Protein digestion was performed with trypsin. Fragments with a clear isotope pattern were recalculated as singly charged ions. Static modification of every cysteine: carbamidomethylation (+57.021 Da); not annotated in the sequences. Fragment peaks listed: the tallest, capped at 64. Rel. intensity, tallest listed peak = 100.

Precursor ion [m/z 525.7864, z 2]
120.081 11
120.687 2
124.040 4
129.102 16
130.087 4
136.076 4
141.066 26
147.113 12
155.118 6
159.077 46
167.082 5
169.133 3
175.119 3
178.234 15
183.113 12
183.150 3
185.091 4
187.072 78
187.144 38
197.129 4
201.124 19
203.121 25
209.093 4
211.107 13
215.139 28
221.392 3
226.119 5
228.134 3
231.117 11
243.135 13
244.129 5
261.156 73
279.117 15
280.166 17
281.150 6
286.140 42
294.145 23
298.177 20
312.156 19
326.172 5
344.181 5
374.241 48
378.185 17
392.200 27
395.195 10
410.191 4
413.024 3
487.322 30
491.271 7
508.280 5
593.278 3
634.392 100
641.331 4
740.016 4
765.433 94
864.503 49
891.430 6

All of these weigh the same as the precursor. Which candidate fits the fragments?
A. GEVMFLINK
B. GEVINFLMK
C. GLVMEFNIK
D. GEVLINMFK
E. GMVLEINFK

It's A: GEVMFLINK.

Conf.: 0.99
Peak assignments: 120.08 (immonium F), 129.10 (y1-H2O), 130.09 (y1-NH3), 147.11 (y1), 159.08 (a2), 187.07 (b2), 203.12 (int. VM-CO), 228.13 (int. IN), 231.12 (int. VM), 244.13 (y2-NH3), 261.16 (y2), 279.12 (int. MF), 286.14 (b3), 374.24 (y3), 378.19 (int. VMF), 392.20 (int. MFL), 487.32 (y4), 491.27 (int. VMFL), 634.39 (y5), 765.43 (y6), 864.50 (y7)